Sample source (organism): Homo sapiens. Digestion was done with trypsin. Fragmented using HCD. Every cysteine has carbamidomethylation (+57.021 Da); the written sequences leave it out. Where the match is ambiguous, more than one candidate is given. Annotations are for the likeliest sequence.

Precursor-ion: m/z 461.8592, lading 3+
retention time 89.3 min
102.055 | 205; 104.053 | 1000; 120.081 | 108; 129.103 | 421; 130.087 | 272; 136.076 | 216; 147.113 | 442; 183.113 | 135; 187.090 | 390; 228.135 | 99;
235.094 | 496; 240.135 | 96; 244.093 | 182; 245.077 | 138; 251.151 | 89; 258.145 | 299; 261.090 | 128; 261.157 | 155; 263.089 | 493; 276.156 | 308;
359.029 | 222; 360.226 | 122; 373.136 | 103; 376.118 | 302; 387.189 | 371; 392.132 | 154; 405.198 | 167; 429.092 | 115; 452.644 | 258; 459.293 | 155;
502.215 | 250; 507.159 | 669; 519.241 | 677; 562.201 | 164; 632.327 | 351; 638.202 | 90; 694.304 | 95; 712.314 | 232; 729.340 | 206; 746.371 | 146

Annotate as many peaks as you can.
102.055 E immonium; 104.053 M immonium; 129.103 y1-18; 130.087 y1-17; 147.113 y1; 228.135 int(NL); 235.094 a2; 244.093 int(NE); 245.077 b2-18; 258.145 y2-18; 261.090 int(ME); 263.089 b2; 276.156 y2; 373.136 int(NEE); 376.118 int(MED); 387.189 y3-18; 392.132 b3; 405.198 y3; 502.215 y4-17; 507.159 b4; 519.241 y4; 632.327 y5; 638.202 b5; 729.340 y6-17; 746.371 y6

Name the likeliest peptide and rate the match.
MMEDMNLNEEK [confident]

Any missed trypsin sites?
It has none.

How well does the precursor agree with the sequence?
The calculated m/z comes out at 461.8578, for an error of +3.0 ppm.

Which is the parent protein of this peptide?
Protein diaphanous homolog 2 (DIAPH2, O60879), residues 113 to 123.